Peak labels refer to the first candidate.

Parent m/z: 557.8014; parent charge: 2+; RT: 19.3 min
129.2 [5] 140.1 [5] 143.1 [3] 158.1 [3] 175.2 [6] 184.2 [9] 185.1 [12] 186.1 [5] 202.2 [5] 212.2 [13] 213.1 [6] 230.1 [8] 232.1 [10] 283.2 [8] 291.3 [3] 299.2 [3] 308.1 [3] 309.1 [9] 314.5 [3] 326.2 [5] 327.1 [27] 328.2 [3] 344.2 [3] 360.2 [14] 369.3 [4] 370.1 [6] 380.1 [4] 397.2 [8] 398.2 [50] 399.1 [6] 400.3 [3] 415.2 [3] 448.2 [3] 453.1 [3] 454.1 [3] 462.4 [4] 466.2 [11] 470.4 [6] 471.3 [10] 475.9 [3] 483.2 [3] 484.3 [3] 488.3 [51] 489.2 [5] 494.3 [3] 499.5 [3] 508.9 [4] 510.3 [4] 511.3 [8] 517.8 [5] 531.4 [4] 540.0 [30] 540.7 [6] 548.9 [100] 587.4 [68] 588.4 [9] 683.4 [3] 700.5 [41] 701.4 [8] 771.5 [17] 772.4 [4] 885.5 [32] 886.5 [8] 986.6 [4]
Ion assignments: 175.2 = y1, 232.1 = y2, 360.2 = y3, 488.3 = y4, 587.4 = y5, 700.5 = y6, 771.5 = y7, 885.5 = y8, 986.6 = y9, 230.1 = b2, 344.2 = b3, 415.2 = b4, 158.1 = y1-NH3, 470.4 = y4-H2O, 471.3 = y4-NH3, 683.4 = y6-NH3, 212.2 = b2-H2O, 326.2 = b3-H2O, 327.1 = b3-NH3, 397.2 = b4-H2O, 398.2 = b4-NH3, 510.3 = b5-H2O, 511.3 = b5-NH3, 202.2 = a2, 548.9 = prec-H2O²⁺, 399.1 = b4-NH3 M+1, 489.2 = y4 M+1, 588.4 = y5 M+1, 701.4 = y6 M+1, 772.4 = y7 M+1, 886.5 = y8 M+1
Proposed sequence: QTNALVQQGR, very high, 99%
Modifications: none
Formula: C45H79N17O16
Monoisotopic mass: 1113.5891 Da
Precursor mass error: -0.7 ppm
Bond coverage: 9 of 9
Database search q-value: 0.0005

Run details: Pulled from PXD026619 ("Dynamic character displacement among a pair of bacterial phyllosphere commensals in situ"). Species listed for the study: Rhizobium sp. Leaf68 and Sphingomonas sp. Leaf257. Digested with trypsin. The peptide ions were fragmented by HCD; the mass spectrometer was Orbitrap Fusion. Fragments were measured at unit resolution, so match them within 0.5 m/z.